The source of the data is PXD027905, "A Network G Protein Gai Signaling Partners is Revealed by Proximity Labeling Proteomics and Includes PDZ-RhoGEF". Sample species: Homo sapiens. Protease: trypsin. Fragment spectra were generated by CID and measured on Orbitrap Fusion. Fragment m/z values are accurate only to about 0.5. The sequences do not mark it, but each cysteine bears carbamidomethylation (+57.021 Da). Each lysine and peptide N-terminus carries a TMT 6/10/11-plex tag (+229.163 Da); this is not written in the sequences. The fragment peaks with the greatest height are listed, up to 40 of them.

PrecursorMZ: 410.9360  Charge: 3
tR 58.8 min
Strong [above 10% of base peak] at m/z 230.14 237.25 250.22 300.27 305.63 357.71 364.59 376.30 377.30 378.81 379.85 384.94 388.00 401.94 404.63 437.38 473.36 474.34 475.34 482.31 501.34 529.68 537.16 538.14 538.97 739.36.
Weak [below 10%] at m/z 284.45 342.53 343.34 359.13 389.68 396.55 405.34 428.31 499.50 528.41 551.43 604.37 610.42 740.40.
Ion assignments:
376.30: y1 +K
475.34: y2 +V
473.36: b2 +SR
237.25: b2(2+)
378.81: b5(2+) +PVS
428.31: b6(2+) +V
377.30: y1 isotope
Peptide call: SRPVSVK
ID confidence: medium